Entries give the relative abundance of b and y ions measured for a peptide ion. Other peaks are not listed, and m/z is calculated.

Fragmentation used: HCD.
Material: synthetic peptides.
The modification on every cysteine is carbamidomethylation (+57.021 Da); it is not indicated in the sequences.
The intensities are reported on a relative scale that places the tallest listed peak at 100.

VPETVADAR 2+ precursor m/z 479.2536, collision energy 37
- 175.119 , 17 (y1+)
- 197.128 , 12 (b2+)
- 246.156 , 63 (y2+)
- 266.148 , 2 (y5++)
- 326.171 , 2 (b3+)
- 361.183 , 8 (y3+)
- 427.219 , 2 (b4+)
- 429.719 , 18 (y8++)
- 432.220 , 32 (y4+)
- 531.289 , 29 (y5+)
- 632.336 , 100 (y6+)
- 761.379 , 71 (y7+)
- 858.432 , 19 (y8+)

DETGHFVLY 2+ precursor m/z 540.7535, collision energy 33
- 182.081 , 100 (y1+)
- 245.077 , 17 (b2+)
- 295.165 , 46 (y2+)
- 344.140 , 2 (b6++)
- 393.674 , 2 (b7++)
- 540.205 , 43 (b5+)
- 678.361 , 2 (y5+)
- 687.273 , 88 (b6+)
- 786.342 , 97 (b7+)
- 836.430 , 5 (y7+)
- 899.426 , 26 (b8+)

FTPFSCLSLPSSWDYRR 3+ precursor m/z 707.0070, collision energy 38
- 175.119 , 40 (y1+)
- 247.645 , 11 (y3++)
- 249.123 , 16 (b2+)
- 331.220 , 1 (y2+)
- 485.230 , 1 (y7++)
- 494.283 , 36 (y3+)
- 533.757 , 46 (y8++)
- 590.299 , 13 (y9++)
- 609.310 , 5 (y4+)
- 633.815 , 37 (y10++)
- 690.357 , 27 (y11++)
- 770.372 , 32 (y12++)
- 795.390 , 3 (y5+)
- 813.888 , 100 (y13++)
- 882.422 , 3 (y6+)
- 887.422 , 58 (y14++)
- 935.949 , 51 (y15++)
- 969.454 , 4 (y7+)
- 1066.506 , 19 (y8+)
- 1179.591 , 1 (y9+)
- 1266.623 , 5 (y10+)

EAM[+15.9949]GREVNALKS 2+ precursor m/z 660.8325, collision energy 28
- 201.087 , 2 (b2+)
- 234.145 , 55 (y2+)
- 347.229 , 7 (y3+)
- 348.122 , 2 (b3+)
- 418.266 , 4 (y4+)
- 452.203 , 12 (b8++)
- 487.722 , 28 (b9++)
- 532.309 , 2 (y5+)
- 544.264 , 6 (b10++)
- 560.793 , 3 (y10++)
- 561.245 , 2 (b5+)
- 596.311 , 6 (y11++)
- 608.311 , 11 (b11++)
- 631.377 , 2 (y6+)
- 690.288 , 2 (b6+)
- 789.356 , 5 (b7+)
- 903.399 , 7 (b8+)
- 973.543 , 2 (y9+)
- 974.436 , 28 (b9+)
- 1087.520 , 100 (b10+)

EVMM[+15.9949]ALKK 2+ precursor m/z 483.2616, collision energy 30
- 147.113 , 55 (y1+)
- 229.118 , 29 (b2+)
- 275.208 , 30 (y2+)
- 303.686 , 6 (y5++)
- 360.159 , 4 (b3+)
- 369.206 , 53 (y6++)
- 388.292 , 14 (y3+)
- 410.209 , 10 (b7++)
- 418.740 , 17 (y7++)
- 459.329 , 40 (y4+)
- 578.231 , 6 (b5+)
- 606.364 , 38 (y5+)
- 691.315 , 3 (b6+)
- 737.405 , 100 (y6+)
- 819.410 , 10 (b7+)
- 836.473 , 5 (y7+)

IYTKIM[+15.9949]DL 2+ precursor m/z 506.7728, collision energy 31
- 132.102 , 17 (y1+)
- 247.129 , 7 (y2+)
- 277.155 , 23 (b2+)
- 394.164 , 17 (y3+)
- 506.297 , 38 (b4+)
- 507.248 , 12 (y4+)
- 635.343 , 20 (y5+)
- 736.391 , 100 (y6+)
- 881.444 , 24 (b7+)
- 899.454 , 45 (y7+)

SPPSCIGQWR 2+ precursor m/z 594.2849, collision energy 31
- 175.119 , 5 (y1+)
- 185.092 , 21 (b2+)
- 282.145 , 3 (b3+)
- 361.198 , 2 (y2+)
- 502.243 , 16 (y8++)
- 546.278 , 13 (y4+)
- 550.769 , 46 (y9++)
- 659.362 , 6 (y5+)
- 819.393 , 10 (y6+)
- 906.425 , 20 (y7+)
- 1003.478 , 100 (y8+)

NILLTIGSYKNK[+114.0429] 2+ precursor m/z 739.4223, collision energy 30
- 228.134 , 87 (b2+)
- 261.156 , 7 (y1+)
- 341.218 , 85 (b3+)
- 454.302 , 15 (b4+)
- 462.251 , 2 (y7++)
- 503.294 , 11 (y3+)
- 512.775 , 4 (y8++)
- 555.350 , 11 (b5+)
- 569.317 , 2 (y9++)
- 625.859 , 6 (y10++)
- 666.357 , 9 (y4+)
- 753.389 , 21 (y5+)
- 810.410 , 100 (y6+)
- 923.495 , 52 (y7+)
- 1024.542 , 93 (y8+)
- 1137.626 , 68 (y9+)
- 1250.710 , 39 (y10+)

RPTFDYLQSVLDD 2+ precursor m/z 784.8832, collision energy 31
- 134.045 , 9 (y1+)
- 249.072 , 52 (y2+)
- 254.161 , 6 (b2+)
- 362.156 , 45 (y3+)
- 390.687 , 9 (b6++)
- 447.229 , 30 (b7++)
- 461.224 , 5 (y4+)
- 511.259 , 36 (b8++)
- 554.775 , 62 (b9++)
- 604.309 , 9 (b10++)
- 617.304 , 28 (b5+)
- 676.315 , 6 (y6+)
- 780.367 , 64 (b6+)
- 893.452 , 77 (b7+)
- 1021.510 , 56 (b8+)
- 1108.542 , 47 (b9+)
- 1207.611 , 100 (b10+)
- 1320.695 , 19 (b11+)

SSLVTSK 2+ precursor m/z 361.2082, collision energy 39
- 147.113 , 69 (y1+)
- 175.071 , 20 (b2+)
- 234.145 , 100 (y2+)
- 288.155 , 2 (b3+)
- 335.193 , 86 (y3+)
- 434.261 , 32 (y4+)
- 547.345 , 8 (y5+)
- 634.377 , 3 (y6+)

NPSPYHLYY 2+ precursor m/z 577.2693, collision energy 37
- 182.081 , 100 (y1+)
- 212.103 , 69 (b2+)
- 299.135 , 27 (b3+)
- 345.145 , 43 (y2+)
- 348.659 , 8 (b6++)
- 458.229 , 4 (y3+)
- 559.251 , 6 (b5+)
- 595.287 , 23 (y4+)
- 696.310 , 23 (b6+)
- 758.351 , 8 (y5+)
- 809.394 , 6 (b7+)
- 855.404 , 15 (y6+)
- 942.436 , 13 (y7+)

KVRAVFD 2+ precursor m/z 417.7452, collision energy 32
- 134.045 , 41 (y1+)
- 228.158 , 6 (b4++)
- 277.692 , 27 (b5++)
- 281.113 , 52 (y2+)
- 351.227 , 18 (b6++)
- 384.272 , 11 (b3+)
- 455.309 , 28 (b4+)
- 554.377 , 82 (b5+)
- 607.320 , 41 (y5+)
- 701.446 , 19 (b6+)
- 706.388 , 100 (y6+)